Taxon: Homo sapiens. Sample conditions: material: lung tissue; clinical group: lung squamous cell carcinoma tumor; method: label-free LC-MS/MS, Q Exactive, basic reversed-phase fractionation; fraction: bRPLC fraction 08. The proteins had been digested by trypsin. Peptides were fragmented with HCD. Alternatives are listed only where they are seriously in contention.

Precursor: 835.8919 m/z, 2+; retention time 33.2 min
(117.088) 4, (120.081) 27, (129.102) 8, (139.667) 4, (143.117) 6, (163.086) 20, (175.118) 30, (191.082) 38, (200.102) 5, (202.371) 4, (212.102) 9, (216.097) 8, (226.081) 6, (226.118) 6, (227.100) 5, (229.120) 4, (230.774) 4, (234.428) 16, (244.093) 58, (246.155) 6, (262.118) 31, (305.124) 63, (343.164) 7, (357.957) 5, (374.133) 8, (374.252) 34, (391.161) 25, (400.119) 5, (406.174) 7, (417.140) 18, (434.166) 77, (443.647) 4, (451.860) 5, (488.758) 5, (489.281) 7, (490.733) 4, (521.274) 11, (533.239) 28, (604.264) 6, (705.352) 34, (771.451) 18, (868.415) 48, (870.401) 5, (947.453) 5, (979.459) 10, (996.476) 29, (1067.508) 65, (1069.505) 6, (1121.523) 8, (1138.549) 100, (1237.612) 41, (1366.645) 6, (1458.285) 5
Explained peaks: y1 +R 175.118, y2 +A 246.155, y3 +K 374.252, y4 +D 489.281, y6 +SE 705.352, y7 +Y 868.415, y8 +Q 996.476, y9 +A 1067.508, y10 +A 1138.549, y11 +V 1237.612, y12 +E 1366.645, b1 +[+43.0058]-F 191.082, b2 +N 305.124, b3 +E 434.166, b4 +V 533.239, b5 +A 604.264, y8-NH3 979.459, y10-NH3 1121.523, b3-NH3 417.140, a1 163.086, a3 406.174, internal AQ 200.102, internal NE-CO 216.097, internal NE-H2O 226.081, internal EV 229.120, internal NE 244.093, immonium F 120.081
First choice: [+43.0058]-FNEVAAQYSEDKAR, secure
Mods: carbamylation on the N-terminus
Calculated monoisotopic mass: 1669.7696 Da
Mass error: -0.2 ppm
Share of listed intensity explained: 79%
Bond coverage: 12 of 13
Taxon: Homo sapiens
Measured neutral mass: 1669.769 Da